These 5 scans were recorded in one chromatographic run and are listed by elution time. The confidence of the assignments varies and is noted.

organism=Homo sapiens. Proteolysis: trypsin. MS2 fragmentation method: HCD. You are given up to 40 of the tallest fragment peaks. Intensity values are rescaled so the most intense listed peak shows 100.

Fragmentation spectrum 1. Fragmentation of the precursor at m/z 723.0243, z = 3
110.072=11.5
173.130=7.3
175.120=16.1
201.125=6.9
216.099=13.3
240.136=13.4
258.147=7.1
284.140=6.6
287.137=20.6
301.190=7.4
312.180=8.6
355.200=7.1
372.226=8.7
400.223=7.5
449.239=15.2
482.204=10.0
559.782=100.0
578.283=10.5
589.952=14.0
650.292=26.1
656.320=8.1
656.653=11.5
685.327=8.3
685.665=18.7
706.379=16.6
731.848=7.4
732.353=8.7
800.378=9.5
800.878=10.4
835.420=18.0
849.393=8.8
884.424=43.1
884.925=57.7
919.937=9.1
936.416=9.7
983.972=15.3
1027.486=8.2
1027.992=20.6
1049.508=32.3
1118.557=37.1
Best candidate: LSGAAPAHSAADPWEKEHHR - 0.99
Monoisotopic mass: 2166.0355 Da | Precursor error: +7.2 ppm | Taxon: Homo sapiens | Neutral mass: 2166.051 Da
Assignments:
  110.072 H immonium
  173.130 a2
  175.120 y1
  201.125 b2
  216.099 SGA internal
  240.136 b3-18
  258.147 b3
  284.140 PW internal
  287.137 SGAA internal
  312.180 y2
  372.226 a5
  400.223 b5
  449.239 y3
  559.782 y8^2+
  578.283 y4
  656.320 y18^3+
  656.653 y18^3+ isotope
  685.327 y19^3+
  685.665 y19^3+ isotope
  706.379 y5
  731.848 y12^2+
  732.353 y12^2+ isotope
  800.378 y13^2+
  800.878 y13^2+ isotope
  835.420 y6
  884.424 y15^2+
  884.925 y15^2+ isotope
  919.937 y16^2+
  983.972 y18^2+
  1027.486 y19^2+
  1049.508 b12
  1118.557 y8

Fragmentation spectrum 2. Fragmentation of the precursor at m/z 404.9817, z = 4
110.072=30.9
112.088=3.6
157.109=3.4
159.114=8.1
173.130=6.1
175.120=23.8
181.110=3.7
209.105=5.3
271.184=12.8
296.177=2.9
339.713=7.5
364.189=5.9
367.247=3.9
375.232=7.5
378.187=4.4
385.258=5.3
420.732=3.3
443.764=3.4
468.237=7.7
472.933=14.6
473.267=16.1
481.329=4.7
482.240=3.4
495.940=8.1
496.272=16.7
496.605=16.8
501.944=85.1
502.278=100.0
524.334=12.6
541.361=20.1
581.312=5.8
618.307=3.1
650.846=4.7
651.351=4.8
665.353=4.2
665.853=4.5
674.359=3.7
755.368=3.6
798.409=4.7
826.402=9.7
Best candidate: LSVRMGSHAHPLRR - 0.99
Monoisotopic mass: 1615.8841 Da | Precursor error: +8.4 ppm | Taxon: Homo sapiens | Neutral mass: 1615.898 Da
Assignments:
  110.072 H immonium
  112.088 R-17 immonium
  157.109 y1-18
  173.130 a2
  175.120 y1
  181.110 HA-28 internal
  209.105 HA internal
  271.184 y4^2+
  296.177 y7^3+
  339.713 y5^2+
  367.247 PLR internal
  375.232 y6^2+
  443.764 y7^2+
  472.933 y12^3+
  473.267 y12^3+ isotope
  501.944 y13^3+
  502.278 y13^3+ isotope
  524.334 y4-17
  541.361 y4
  581.312 y10^2+
  650.846 y11-17^2+
  651.351 y11-17^2+ isotope

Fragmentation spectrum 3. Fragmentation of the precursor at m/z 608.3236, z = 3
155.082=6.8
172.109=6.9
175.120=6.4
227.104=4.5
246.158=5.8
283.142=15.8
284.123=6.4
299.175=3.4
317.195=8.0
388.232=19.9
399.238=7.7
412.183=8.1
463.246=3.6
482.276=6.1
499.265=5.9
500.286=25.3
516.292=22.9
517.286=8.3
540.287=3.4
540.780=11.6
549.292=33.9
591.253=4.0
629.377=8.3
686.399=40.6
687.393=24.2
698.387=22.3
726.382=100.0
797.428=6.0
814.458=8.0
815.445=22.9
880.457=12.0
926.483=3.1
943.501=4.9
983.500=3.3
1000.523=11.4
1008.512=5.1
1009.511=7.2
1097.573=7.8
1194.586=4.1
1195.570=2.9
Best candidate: RLETPEPGQQ(deam)GLQAAAR - 0.75; or RLETPEPGQ(deam)QGLQAAAR - 0.25
Positional isomers that this scan does not fully resolve.
Taxon: Homo sapiens | Neutral mass: 1821.949 Da
Assignments for the first candidate:
  155.082 PG internal
  175.120 y1
  227.104 PE internal
  246.158 y2
  283.142 PGQ internal
  299.175 b5^2+
  317.195 y3
  388.232 y4
  399.238 b3
  412.183 EPGQ internal
  482.276 b4-18
  499.265 y5-17
  500.286 b4
  516.292 y5
  540.780 y11-17^2+
  549.292 y11^2+
  629.377 y6
  686.399 y7
  698.387 a6
  726.382 b6
  815.445 y8
  880.457 b8
  926.483 y9-17
  943.501 y9
  983.500 y10-17
  1000.523 y10
  1008.512 b9
  1097.573 y11
  1194.586 b11

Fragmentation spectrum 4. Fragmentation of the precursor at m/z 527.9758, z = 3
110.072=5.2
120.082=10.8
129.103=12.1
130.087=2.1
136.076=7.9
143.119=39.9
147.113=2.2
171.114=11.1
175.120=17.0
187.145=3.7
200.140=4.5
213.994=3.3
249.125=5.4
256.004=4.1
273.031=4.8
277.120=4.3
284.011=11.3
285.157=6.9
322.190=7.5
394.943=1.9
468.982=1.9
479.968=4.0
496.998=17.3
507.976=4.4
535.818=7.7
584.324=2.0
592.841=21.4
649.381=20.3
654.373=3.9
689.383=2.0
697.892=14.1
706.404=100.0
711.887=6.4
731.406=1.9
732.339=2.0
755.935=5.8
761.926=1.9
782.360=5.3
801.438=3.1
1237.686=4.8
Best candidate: AVNLNLRAGPSWKR - 0.99
Monoisotopic mass: 1580.8899 Da | Precursor error: +9.9 ppm | Taxon: Homo sapiens | Neutral mass: 1580.906 Da
Assignments:
  143.119 a2
  171.114 b2
  175.120 y1
  285.157 b3
  535.818 y9^2+
  584.324 y10-17^2+
  592.841 y10^2+
  649.381 y11^2+
  697.892 y12-17^2+
  706.404 y12^2+
  755.935 y13^2+
  801.438 y7

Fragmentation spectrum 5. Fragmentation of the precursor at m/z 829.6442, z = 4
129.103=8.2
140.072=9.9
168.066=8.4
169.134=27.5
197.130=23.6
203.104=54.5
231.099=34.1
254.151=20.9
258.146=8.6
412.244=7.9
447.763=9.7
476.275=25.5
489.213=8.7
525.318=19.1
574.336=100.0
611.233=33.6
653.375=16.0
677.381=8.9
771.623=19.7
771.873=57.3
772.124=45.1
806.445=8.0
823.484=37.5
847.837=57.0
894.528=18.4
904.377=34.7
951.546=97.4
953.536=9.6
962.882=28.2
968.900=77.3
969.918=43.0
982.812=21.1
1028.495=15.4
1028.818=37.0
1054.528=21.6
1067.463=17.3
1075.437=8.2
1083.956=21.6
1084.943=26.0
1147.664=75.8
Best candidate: SPYSSTEPLC(cam)SPSESDSDLEPVGAGIQHLQK - 0.60
Neutral mass: 3314.548 Da
Assignments:
  129.103 y1-18
  254.151 PVG internal
  258.146 y2-17
  412.244 y7^2+
  447.763 y8^2+
  476.275 y9^2+
  525.318 y4
  574.336 y11^2+
  653.375 y5
  823.484 y7
  894.528 y8
  951.546 y9
  1147.664 y11